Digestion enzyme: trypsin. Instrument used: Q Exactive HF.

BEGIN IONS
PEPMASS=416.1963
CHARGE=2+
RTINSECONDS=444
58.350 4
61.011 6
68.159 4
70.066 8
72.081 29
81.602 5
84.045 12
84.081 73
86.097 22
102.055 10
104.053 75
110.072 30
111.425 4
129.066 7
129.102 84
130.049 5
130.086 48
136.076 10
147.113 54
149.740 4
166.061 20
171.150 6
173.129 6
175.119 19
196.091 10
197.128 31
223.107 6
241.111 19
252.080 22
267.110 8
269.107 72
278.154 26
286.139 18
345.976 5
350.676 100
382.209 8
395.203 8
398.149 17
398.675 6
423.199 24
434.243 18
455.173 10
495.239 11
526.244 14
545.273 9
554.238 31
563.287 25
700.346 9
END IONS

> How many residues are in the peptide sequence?
Its length is 7 residues.

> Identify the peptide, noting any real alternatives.
MHEGVMK 0.99

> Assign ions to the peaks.
m/z 350.676: y(6)++
m/z 129.102: y(1)-H2O
m/z 104.053: immonium M
m/z 84.081: immonium K-NH3
m/z 269.107: b(2)
m/z 147.113: y(1)
m/z 130.086: y(1)-NH3
m/z 554.238: b(5)
m/z 110.072: immonium H
m/z 72.081: immonium V
m/z 278.154: y(2)
m/z 563.287: y(5)
m/z 423.199: internal HEGV
m/z 241.111: a(2)
m/z 286.139: internal EGV
m/z 434.243: y(4)
m/z 398.149: b(3)
m/z 526.244: a(5)
m/z 84.045: immonium E-H2O
m/z 102.055: immonium E
m/z 455.173: b(4)
m/z 700.346: y(6)
m/z 545.273: y(5)-H2O
m/z 267.110: internal HE

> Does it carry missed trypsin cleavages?
None were missed.

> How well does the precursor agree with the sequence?
Calc. m/z 416.1962, error +0.2 ppm.

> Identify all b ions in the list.
b2, b3, b4 and b5.

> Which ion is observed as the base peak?
Ion: y(6)++. m/z: 350.676. Corresponds to the last 6 residues (HEGVMK), charge 2+.